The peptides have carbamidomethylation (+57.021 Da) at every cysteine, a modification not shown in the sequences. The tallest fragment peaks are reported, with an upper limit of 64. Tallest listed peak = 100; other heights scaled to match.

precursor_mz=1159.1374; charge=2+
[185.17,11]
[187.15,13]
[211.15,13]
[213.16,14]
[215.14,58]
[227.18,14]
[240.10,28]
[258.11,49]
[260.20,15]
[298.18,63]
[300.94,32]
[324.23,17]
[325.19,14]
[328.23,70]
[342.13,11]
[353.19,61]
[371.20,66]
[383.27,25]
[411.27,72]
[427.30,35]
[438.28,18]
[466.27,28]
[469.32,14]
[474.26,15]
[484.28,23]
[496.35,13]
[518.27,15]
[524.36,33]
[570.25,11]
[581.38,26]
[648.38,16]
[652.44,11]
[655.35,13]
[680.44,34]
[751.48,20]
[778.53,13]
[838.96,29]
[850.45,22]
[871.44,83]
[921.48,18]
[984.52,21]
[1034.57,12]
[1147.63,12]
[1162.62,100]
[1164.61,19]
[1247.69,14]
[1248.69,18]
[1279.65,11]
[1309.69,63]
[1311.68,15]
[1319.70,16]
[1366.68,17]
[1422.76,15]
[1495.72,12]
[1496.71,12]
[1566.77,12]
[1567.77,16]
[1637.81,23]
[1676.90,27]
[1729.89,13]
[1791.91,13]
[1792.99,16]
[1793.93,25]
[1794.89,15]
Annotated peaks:
  260.20 y2 +IK
  648.38 y6
  850.45 y8 +SD
  921.48 y9 +A
  1034.57 y10 +L
  1279.65 y12 +NM
  1366.68 y13 +S
  1495.72 y14 +E
  1566.77 y15 +A
  1637.81 y16 +A
  1793.93 y18 +GV
  298.18 b3 +SPL
  411.27 b4 +L
  524.36 b5 +I
  581.38 b6 +G
  680.44 b7 +V
  751.48 b8 +A
  383.27 a4
  496.35 a5
  652.44 a7
  324.23 internal PLL
  371.20 internal VAAE
  1496.71 y14 isotope
  1567.77 y15 isotope
Matches: {"SPLLIGVAAESNMLASDAM[Oxidation]AVIK": 0.90}
Mods: oxidation on M19
Elemental formula: C100H173N25O33S2
Calculated mass: 2316.2069 Da
Precursor mass error: +23.0 ppm
Cleavages seen: 14 of 22
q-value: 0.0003

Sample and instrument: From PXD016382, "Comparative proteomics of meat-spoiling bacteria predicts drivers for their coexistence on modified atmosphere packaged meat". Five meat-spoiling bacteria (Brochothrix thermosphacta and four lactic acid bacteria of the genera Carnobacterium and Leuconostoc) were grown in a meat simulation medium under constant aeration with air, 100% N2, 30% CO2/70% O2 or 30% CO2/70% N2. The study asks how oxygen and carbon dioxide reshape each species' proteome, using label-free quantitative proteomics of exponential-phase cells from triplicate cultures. Sample details: material: bacterial cells; medium: meat simulation medium; time: exponential growth phase. Protease used: trypsin. Peptides were fragmented with HCD and the spectra were recorded on Q Exactive HF-X.